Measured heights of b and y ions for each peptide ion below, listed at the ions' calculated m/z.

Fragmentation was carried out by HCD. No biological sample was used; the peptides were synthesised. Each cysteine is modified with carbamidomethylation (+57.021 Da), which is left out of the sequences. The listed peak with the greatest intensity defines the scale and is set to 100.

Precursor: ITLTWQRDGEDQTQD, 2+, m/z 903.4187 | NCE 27
215.1390	98	b2
262.1034	100	y2
363.1510	60	y3
429.2708	19	b4
722.3468	18	b12^2
743.4086	18	b6
772.8706	44	b13^2
836.8999	17	b14^2
899.5098	39	b7
1014.5367	21	b8
1063.4287	72	y9
1071.5582	22	b9
1191.4873	66	y10
1200.6007	69	b10
1315.6277	57	b11
1377.5665	77	y11
1443.6863	67	b12
1478.6143	40	y12
1544.7340	59	b13

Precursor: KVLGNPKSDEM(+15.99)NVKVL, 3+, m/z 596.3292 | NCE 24
228.1707	20	b2
231.1703	60	y2
714.8612	80	b13^2
723.8665	20	y13^2
778.9087	60	b14^2
780.4085	100	y14^2
829.9427	80	y15^2

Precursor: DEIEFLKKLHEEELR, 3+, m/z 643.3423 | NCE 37
175.1190	20	y1
245.0768	100	b2
288.2030	37	y2
358.1609	14	b3
406.6985	20	y6^2
417.2456	8	y3
463.2405	4	y7^2
487.2035	6	b4
527.2880	18	y8^2
546.2882	17	y4
591.3355	29	y9^2
647.8775	19	y10^2
675.3308	32	y5
721.4117	23	y11^2
785.9330	24	y12^2
812.3897	46	y6
842.4750	9	y13^2
925.4738	42	y7
1053.5687	29	y8
1181.6637	9	y9

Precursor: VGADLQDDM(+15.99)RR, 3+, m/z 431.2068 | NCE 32
157.0972	23	b2
175.1190	17	y1
239.6314	9	y3^2
297.1448	11	y4^2
418.6876	4	y6^2
475.2296	40	y7^2
478.2555	6	y3
532.7431	11	y8^2
568.2617	21	y9^2
593.2824	2	y4
596.7724	100	y10^2

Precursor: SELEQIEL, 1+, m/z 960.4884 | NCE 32
132.1019	1	y1
217.0819	100	b2
261.1445	6	y2
330.1660	79	b3
374.2286	3	y3
459.2086	67	b4
502.2871	2	y4
587.2672	34	b5
700.3512	14	b6
829.3938	2	b7

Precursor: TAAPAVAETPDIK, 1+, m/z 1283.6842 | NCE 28
244.1292	5	b3
260.1969	18	y2
412.2191	22	b5
472.2766	100	y4
511.2875	40	b6
573.3243	76	y5
582.3246	23	b7
702.3668	31	y6
711.3672	32	b8
773.4039	47	y7
812.4149	52	b9
872.4724	18	y8
1024.4945	15	b11
1040.5623	59	y10
1111.5994	28	y11
1137.5786	18	b12

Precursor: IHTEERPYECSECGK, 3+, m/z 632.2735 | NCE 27
147.1128	3	y1
204.1343	3	y2
251.1503	36	b2
352.1979	3	b3
364.1649	5	y3
580.2396	2	y5
643.2686	2	y10^2
658.2904	1	b10^2
707.7899	9	y11^2
740.2702	2	y6
766.3278	2	b12^2
772.3112	11	y12^2
822.8351	100	y13^2
891.3645	4	y14^2
1129.4288	1	y9

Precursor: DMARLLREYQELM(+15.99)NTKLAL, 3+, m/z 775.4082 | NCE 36
132.1019	41	y1
203.1390	44	y2
247.0747	11	b2
316.2231	11	y3
318.1118	4	b3
428.7447	7	b7^2
444.3181	15	y4
474.2129	11	b4
493.2660	7	b8^2
574.7977	7	b9^2
587.2970	4	b5
638.8270	22	b10^2
670.3500	11	y11^2
700.3810	11	b6
703.3483	100	b11^2
759.8903	78	b12^2
833.4080	59	b13^2
890.4294	59	b14^2
940.9533	89	b15^2
1005.0008	37	b16^2

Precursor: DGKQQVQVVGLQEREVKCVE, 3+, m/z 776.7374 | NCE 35
148.0604	58	y1
173.0557	14	b2
247.1288	38	y2
301.1506	41	b3
392.7010	26	b7^2
407.1595	37	y3
429.2092	100	b4
535.2545	36	y4
557.2678	38	b5
656.3362	37	b6
723.3745	34	y12^2
772.9087	24	y13^2
784.3948	41	b7
836.9380	19	y14^2
847.9446	16	b15^2
883.4632	58	b8
886.4722	17	y15^2
897.4789	20	b16^2
919.4666	22	y7
950.5015	15	y16^2
1014.5308	16	y17^2
1176.5677	23	y9
1346.6732	52	y11
1445.7417	29	y12

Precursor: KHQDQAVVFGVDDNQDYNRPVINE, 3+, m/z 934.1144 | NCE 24
148.0604	11	y1
262.1034	100	y2
266.1612	8	b2
354.6748	3	b6^2
375.1874	32	y3
394.2197	5	b3
404.2090	31	b7^2
453.7432	34	b8^2
509.2467	9	b4
527.2775	18	b9^2
555.7881	57	b10^2
571.3086	49	y5
605.3224	32	b11^2
637.3052	6	b5
662.8359	14	b12^2
681.3259	3	y11^2
708.3423	15	b6
720.3493	12	b13^2
727.4097	28	y6
777.3708	17	b14^2
807.4108	63	b7
874.3977	11	y15^2
898.9136	25	b16^2
906.4792	65	b8
947.9319	12	y16^2
980.4452	17	b17^2
997.4661	8	y17^2
1004.5160	22	y8
1037.4667	9	b18^2
1053.5476	29	b9
1110.5691	14	b10
1115.5172	57	b19^2
1119.5430	40	y9
1209.6375	11	b11
1213.5778	49	b21^2
1247.6014	8	y10
1270.1199	35	b22^2
1324.6644	5	b12

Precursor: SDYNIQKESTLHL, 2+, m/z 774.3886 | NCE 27
132.1019	3	y1
203.0663	7	b2
269.1608	100	y2
366.1296	16	b3
382.2449	13	y3
480.1725	44	b4
483.2926	11	y4
534.8060	8	y9^2
570.3246	24	y5
591.8275	23	y10^2
593.2566	29	b5
673.3591	71	y11^2
699.3672	27	y6
708.8413	70	b12^2
721.3151	10	b6
730.8726	6	y12^2
827.4622	37	y7
955.5208	54	y8
978.4527	7	b8
1065.4847	5	b9
1068.6047	22	y9
1166.5323	11	b10
1182.6477	11	y10
1279.6165	35	b11